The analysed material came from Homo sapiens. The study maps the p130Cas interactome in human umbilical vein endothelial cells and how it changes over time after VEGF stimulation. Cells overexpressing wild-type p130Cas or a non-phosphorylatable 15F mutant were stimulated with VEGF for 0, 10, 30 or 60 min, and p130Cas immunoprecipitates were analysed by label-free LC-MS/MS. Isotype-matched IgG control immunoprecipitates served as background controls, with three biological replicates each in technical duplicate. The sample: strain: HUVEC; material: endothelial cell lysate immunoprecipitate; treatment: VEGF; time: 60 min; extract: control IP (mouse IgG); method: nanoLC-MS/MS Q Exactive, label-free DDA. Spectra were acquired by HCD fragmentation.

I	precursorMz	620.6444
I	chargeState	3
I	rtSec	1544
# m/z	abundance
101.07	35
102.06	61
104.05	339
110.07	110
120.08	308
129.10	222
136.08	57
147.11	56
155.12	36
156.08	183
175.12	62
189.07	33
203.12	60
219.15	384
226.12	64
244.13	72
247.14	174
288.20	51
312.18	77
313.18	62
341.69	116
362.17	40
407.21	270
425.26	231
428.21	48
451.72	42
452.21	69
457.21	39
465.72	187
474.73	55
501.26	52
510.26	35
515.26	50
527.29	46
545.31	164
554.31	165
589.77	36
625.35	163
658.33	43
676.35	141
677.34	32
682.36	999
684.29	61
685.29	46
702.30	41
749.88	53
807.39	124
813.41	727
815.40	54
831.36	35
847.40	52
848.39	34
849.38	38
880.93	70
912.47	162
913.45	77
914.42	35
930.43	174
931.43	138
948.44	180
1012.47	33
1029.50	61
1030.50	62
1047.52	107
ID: VFDKEGNGTVMGAEIRH, leaning; else VFDKEGNGTVMGAELRH, doubtful
The sequence fits with Ile and with Leu.
Identified fragments, assuming the first:
102.06 immonium E
104.05 immonium M
110.07 immonium H
120.08 immonium F
156.08 y1
189.07 int. MG
219.15 a2
244.13 int. DK
247.14 b2
312.18 y2
313.18 y5++
341.69 y6++
362.17 b3
407.21 y7++
425.26 y3
465.72 b9-H2O++
474.73 b9++
515.26 b10-H2O++
554.31 y4
625.35 y5
682.36 y6
749.88 y14++
807.39 y15++
813.41 y7
847.40 b8
880.93 y16++
912.47 y8
930.43 b9-H2O
931.43 b9-NH3
948.44 b9
1029.50 b10-H2O
1030.50 b10-NH3
1047.52 b10